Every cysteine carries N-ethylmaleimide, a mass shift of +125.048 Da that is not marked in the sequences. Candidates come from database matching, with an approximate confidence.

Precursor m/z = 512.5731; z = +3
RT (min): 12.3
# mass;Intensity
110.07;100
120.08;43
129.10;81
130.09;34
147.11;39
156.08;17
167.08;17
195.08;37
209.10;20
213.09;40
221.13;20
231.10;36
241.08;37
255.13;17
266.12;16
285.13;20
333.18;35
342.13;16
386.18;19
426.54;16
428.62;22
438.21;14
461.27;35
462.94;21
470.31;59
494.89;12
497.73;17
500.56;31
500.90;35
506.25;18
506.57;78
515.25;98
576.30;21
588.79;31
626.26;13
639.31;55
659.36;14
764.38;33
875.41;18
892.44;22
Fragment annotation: Imm-H (110.07) | Imm-F (120.08) | y1-H2O (129.10) | y1-NH3 (130.09) | y1 (147.11) | a2 (231.10) | b2-H2O (241.08) | HQ internal (266.12) | FH internal (285.13) | y3 (333.18) | b3-H2O (342.13) | TFH internal (386.18) | y11^3 (426.54) | y8-NH3^2 (438.21) | y4 (461.27) | y9-H2O^2 (506.25) | prec-H2O^3 (506.57) | y9^2 (515.25) | y5 (576.30) | y10^2 (588.79) | b5-H2O (626.26) | y11^2 (639.31) | y7 (764.38) | y8-NH3 (875.41) | y8 (892.44)
Suggested sequence: EETFHQSTDKGEK
Confidence: secure
Theoretical neutral mass: 1534.6900 Da
Backbone bonds with an ion: 9 of 12
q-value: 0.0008
Species: Caenorhabditis elegans
Measured neutral mass: 1534.697 Da
Specificity: one end was not made by the enzyme
Residues whose order the peaks leave open: S7-T8, G11-E12

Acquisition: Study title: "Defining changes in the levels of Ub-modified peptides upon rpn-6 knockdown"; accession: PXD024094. Material from Caenorhabditis elegans was analysed. Sample conditions: material: whole worms; genotype: wild type; time: day 5 of adulthood; extract: diGly (K-ε-GG) peptide enrichment; treatment: vector RNAi (control). Peptides were generated by digestion with trypsin. These are HCD spectra acquired on Q Exactive HF.